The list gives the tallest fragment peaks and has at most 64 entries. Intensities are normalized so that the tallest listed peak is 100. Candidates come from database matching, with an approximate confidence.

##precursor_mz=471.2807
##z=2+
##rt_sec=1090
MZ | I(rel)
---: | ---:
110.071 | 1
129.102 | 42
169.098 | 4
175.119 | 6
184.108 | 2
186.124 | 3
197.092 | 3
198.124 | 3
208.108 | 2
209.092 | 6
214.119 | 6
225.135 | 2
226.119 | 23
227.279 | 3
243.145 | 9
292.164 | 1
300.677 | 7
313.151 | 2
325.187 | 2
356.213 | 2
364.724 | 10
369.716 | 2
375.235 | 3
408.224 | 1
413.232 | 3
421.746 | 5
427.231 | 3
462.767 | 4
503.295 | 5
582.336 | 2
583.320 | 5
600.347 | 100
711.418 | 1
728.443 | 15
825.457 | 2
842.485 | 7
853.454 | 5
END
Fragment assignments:
175.119,y1 +R
375.235,y3 +SL
503.295,y4 +Q
600.347,y5 +P
300.677,y5²⁺
728.443,y6 +K
364.724,y6²⁺
842.485,y7 +N
421.746,y7²⁺
214.119,b2 +VN
243.145,y4-H2O²⁺
582.336,y5-H2O
583.320,y5-NH3
292.164,y5-NH3²⁺
711.418,y6-NH3
356.213,y6-NH3²⁺
825.457,y7-NH3
413.232,y7-NH3²⁺
197.092,b2-NH3
325.187,b3-NH3
186.124,a2
462.767,parent-NH3²⁺
198.124,int(PQ-CO)
226.119,int(PQ)
313.151,int(PQS)
Proposed peptide: VNKPQSLR
Match confidence: 0.99
Mods: none
Formula: C40H72N14O12
Calculated monoisotopic mass: 940.5454 Da
Error: +1.5 ppm
Bond coverage: 6 of 7
Precursor neutral mass: 940.547 Da
Residues the ladder does not order: S6-L7

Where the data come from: Proteolysis: trypsin. Fragmented by HCD.